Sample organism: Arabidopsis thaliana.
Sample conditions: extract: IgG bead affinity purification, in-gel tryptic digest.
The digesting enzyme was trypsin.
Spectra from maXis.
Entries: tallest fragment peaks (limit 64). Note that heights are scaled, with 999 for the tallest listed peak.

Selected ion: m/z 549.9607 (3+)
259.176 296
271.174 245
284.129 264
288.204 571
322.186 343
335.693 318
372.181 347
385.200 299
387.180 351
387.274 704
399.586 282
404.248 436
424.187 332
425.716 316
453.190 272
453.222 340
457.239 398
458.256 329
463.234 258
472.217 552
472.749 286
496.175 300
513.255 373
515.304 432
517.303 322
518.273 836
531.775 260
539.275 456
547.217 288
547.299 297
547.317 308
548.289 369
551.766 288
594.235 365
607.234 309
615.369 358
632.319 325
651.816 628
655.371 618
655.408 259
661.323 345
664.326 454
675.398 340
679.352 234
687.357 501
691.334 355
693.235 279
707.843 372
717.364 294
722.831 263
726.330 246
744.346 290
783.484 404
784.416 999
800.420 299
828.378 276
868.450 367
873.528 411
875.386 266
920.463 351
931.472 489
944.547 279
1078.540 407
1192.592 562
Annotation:
| m/z | ion |
|---|---|
| 271.174 | y2-NH3 |
| 288.204 | y2 |
| 387.274 | y3 |
| 424.187 | int FFE |
| 457.239 | y7-H2O^2+ |
| 651.816 | y10-H2O^2+ |
| 655.371 | y5 |
| 717.364 | y11^2+ |
| 784.416 | y6 |
| 931.472 | y7 |
| 1078.540 | y8 |
| 1192.592 | y9 |
Potential peptides:
1. TILQNFFEHMVIR - very strong
Chemical formula: C76H118N20O19S | Error: -0.0 ppm | Bond coverage: 8 of 12 | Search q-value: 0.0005 | Order not shown by the fragments: T1-I2, L3-Q4, H9-M10, I12-R13